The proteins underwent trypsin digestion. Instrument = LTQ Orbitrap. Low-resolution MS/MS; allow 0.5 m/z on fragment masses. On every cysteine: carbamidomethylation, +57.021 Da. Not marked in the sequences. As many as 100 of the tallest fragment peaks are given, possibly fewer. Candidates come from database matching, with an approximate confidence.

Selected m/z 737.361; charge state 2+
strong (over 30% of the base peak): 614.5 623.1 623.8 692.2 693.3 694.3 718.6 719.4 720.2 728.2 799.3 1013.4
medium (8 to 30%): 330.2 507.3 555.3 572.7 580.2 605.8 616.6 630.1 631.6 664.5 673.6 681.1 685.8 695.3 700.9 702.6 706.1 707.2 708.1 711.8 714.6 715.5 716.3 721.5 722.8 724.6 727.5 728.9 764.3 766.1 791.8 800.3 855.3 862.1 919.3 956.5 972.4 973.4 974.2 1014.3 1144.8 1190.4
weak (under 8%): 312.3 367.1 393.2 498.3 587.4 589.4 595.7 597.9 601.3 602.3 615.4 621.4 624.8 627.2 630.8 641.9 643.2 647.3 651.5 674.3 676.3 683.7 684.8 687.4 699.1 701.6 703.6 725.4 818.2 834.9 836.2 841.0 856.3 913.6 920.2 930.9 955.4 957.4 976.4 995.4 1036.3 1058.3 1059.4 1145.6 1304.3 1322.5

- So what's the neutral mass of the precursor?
  The value is 1472.707 Da, the product of (m/z − 1.00728) and 2.

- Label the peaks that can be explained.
    330.2 b3+
  367.1 y3+
  507.3 y9++
  555.3 y5+
  572.7 y10++
  601.3 b6-H2O+
  623.1 y11++
  674.3 y6-H2O+
  681.1 y12++
  692.2 y6+
  728.2 precursor-H2O++
  764.3 b7-H2O+
  855.3 y7+
  856.3 y7+ M+1
  919.3 b8+
  920.2 b8+ M+1
  956.5 y8+
  957.4 y8+ M+1
  976.4 b9+
  995.4 y9-H2O+
  1013.4 y9+
  1014.3 y9+ M+1
  1190.4 b11-H2O+

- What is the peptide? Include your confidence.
  IDTMGTYHGMTLK(+6)
How sure: near certain, 99%
Other candidates: -

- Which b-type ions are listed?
  b3, b8 and b9.

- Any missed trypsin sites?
  No.